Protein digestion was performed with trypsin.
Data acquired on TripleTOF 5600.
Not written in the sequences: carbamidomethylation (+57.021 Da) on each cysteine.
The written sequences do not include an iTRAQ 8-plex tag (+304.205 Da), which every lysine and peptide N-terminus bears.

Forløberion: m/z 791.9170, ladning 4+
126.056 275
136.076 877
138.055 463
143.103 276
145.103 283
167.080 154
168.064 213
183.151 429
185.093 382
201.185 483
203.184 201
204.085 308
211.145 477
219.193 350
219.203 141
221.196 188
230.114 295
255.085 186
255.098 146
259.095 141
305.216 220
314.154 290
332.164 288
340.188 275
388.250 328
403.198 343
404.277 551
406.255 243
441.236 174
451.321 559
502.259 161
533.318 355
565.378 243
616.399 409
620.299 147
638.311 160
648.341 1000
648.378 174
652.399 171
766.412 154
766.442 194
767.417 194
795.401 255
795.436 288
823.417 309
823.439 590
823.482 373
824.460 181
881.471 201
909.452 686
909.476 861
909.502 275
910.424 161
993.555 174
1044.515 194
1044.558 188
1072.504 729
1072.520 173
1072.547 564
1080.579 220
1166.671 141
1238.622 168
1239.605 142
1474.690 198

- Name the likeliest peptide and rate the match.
  1) VEDFNYPSFAVPLETASGIGGGSNK	99%

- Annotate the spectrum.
  y1 (451.321), y3 (652.399), y5 (766.442), y6 (823.439), y8 (993.555), y9 (1080.579), y16++ (881.471), b1 (404.277), b2 (533.318), b3 (648.341), b4 (795.401), b5 (909.452), b6 (1072.520), b10 (1474.690), b8-H2O (1238.622), b8-NH3 (1239.605), a4 (767.417), a6 (1044.515), int. PSFAV (502.259), Y immonium (136.076)